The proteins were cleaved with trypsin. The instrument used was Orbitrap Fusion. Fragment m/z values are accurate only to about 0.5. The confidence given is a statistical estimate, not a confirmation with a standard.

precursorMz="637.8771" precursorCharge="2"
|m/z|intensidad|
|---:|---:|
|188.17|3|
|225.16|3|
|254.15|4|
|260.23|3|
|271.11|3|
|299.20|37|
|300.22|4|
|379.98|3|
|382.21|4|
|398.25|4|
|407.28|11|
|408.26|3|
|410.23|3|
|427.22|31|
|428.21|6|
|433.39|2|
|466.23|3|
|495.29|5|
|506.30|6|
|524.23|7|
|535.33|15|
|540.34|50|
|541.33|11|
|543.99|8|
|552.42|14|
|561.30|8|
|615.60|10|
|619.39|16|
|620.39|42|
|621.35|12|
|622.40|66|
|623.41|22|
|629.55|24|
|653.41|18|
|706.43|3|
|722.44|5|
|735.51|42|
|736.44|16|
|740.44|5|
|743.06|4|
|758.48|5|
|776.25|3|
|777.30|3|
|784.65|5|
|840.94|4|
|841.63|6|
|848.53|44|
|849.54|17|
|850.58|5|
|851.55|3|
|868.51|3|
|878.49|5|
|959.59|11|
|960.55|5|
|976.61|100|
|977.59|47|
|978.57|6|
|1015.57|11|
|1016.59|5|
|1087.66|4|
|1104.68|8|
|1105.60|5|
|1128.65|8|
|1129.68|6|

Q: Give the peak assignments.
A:
260.23	y2
407.28	y3
535.33	y4
622.40	y5
735.51	y6
848.53	y7
976.61	y8
1104.68	y9
299.20	b2
427.22	b3
540.34	b4
653.41	b5
740.44	b6
868.51	b7
1015.57	b8
1128.65	b9
959.59	y8-NH3
1087.66	y9-NH3
543.99	y9-H2O++
410.23	b3-NH3
722.44	b6-H2O
271.11	a2
408.26	y3 isotope
428.21	b3 isotope
541.33	b4 isotope
623.41	y5 isotope
736.44	y6 isotope
849.54	y7 isotope
960.55	y8-NH3 isotope
977.59	y8 isotope
1016.59	b8 isotope
1105.60	y9 isotope
1129.68	b9 isotope

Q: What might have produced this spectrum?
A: (cam)-IQQLISQFLK
Certainty: 0.85
Not ruled out: something else (prob. 0.15)

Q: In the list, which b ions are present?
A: b2, b3, b4, b5, b6, b7, b8 and b9.

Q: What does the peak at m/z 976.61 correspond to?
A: For m/z 976.61, the assignment is y8: the last 8 residues (QLISQFLK), charge 1+.